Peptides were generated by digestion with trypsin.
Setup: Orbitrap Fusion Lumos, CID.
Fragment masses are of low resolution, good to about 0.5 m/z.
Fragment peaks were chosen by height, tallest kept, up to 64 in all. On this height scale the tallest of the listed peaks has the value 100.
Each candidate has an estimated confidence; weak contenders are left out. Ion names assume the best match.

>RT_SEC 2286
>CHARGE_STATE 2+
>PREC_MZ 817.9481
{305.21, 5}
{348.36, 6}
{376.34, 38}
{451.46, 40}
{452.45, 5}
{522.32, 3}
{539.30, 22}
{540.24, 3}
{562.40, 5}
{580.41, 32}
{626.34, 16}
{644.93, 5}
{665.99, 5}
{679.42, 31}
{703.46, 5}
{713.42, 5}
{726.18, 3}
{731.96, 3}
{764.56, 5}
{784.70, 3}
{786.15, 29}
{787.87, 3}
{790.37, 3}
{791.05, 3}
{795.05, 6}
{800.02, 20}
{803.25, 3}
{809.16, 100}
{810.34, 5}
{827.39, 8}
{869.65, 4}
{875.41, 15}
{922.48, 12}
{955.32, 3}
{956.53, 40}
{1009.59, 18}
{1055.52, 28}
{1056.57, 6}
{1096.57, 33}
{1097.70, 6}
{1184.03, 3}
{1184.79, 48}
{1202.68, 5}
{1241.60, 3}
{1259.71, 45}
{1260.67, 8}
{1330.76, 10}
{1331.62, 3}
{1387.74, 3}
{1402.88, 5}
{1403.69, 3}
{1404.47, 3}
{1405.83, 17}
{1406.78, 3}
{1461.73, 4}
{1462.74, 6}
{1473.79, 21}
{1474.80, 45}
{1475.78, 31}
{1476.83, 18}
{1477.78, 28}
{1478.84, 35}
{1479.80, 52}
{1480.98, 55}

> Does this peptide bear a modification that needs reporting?
Yes, a TMTpro tag on the N-terminus and a TMTpro tag on K9.

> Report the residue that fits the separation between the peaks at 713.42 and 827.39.
The peaks are 113.97 apart, matching asparagine (N) with residue mass 114.04.

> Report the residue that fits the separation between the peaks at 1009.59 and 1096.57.
Difference 86.98, in line with serine (S) (residue mass 87.03).

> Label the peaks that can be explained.
- y1+ +K(+304.21), 451.46
- y2+ +E, 580.41
- y3+ +V, 679.42
- y5+ +NE, 922.48
- y6+ +S, 1009.59
- y7+ +S, 1096.57
- y8+ +Y, 1259.71
- b1+ +(+304.21)-A, 376.34
- b2+ +Y, 539.30
- b3+ +S, 626.34
- b4+ +S, 713.42
- b5+ +N, 827.39
- b6+ +E, 956.53
- b7+ +V, 1055.52
- b8+ +E, 1184.79
- y2-H2O+, 562.40
- y4-H2O+, 790.37
- y8-H2O+, 1241.60
- a1+, 348.36
- prec-H2O++, 809.16
- y1+ M+1, 452.45
- b2+ M+1, 540.24
- b7+ M+1, 1056.57
- y7+ M+1, 1097.70
- y8+ M+1, 1260.67

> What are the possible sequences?
1. (+304.21)-AYSSNEVEK(+304.21) (0.99)

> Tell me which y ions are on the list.
y1, y2, y3, y5, y6, y7 and y8.

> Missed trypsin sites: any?
Zero.

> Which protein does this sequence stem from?
Anaphase-promoting complex subunit 1 (ANAPC1, Q9H1A4), residues 141 to 149.

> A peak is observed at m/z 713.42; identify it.
Ion: b4+. m/z: 713.42. Corresponds to the first 4 residues (AYSS), charge 1+.